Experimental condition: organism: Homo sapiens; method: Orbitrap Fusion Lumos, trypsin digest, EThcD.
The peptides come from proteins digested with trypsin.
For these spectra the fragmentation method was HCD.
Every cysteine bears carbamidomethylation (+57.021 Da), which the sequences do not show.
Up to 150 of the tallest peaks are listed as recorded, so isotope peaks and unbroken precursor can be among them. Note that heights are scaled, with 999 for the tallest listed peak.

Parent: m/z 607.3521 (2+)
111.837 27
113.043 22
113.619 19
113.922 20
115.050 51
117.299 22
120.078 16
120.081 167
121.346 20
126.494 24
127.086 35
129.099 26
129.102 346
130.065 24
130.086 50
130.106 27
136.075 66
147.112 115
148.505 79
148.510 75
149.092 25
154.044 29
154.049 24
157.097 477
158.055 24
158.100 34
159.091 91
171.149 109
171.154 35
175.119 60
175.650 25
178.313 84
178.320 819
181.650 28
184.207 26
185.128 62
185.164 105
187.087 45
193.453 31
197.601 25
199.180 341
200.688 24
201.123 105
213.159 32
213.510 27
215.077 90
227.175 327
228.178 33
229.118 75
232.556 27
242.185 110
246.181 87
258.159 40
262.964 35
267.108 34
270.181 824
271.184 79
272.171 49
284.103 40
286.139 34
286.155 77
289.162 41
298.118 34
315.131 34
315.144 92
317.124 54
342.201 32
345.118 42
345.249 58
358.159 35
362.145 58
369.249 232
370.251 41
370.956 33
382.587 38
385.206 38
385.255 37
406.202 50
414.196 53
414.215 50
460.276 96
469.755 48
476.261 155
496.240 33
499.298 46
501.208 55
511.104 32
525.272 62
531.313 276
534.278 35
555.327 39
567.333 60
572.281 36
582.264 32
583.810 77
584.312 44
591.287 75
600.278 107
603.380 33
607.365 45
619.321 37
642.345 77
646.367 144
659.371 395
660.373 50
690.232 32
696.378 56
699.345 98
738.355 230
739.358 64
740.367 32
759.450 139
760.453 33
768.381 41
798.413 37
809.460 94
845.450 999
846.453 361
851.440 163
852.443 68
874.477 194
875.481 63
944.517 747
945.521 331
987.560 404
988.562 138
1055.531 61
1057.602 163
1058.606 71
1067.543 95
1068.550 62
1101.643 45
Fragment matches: 147.112 y1, 246.181 y2, 345.249 y3, 460.276 y4, 531.313 y5, 659.371 y6, 845.450 y7, 944.517 y8, 1057.602 y9, 157.097 b1, 270.181 b2, 369.249 b3, 555.327 b4, 130.086 y1-NH3, 642.345 y6-NH3, 851.440 b7-H2O, 129.102 a1, 242.185 a2, 185.164 internal-IV-CO, 213.159 internal-IV, 258.159 internal-VW-CO, 286.139 internal-ADV, 286.155 internal-VW, 315.131 internal-QAD, 315.144 internal-WQ, 385.206 internal-ADVV, 414.196 internal-QADV, 414.215 internal-VWQ, 501.208 internal-WQAD, 159.091 Imm-W, 130.106 a1 M+1, 158.100 b1 M+1, 271.184 b2 M+1, 370.251 b3 M+1, 660.373 y6 M+1, 846.453 y7 M+1, 852.443 b7-H2O M+1, 945.521 y8 M+1, 1058.606 y9 M+1
Likeliest peptide: (+43.01)-LIVWQADVVK (probable)
Modified residues: carbamylation on the N-terminus
Formula: C57H92N14O15
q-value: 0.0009
Order not fixed by the main ion series: none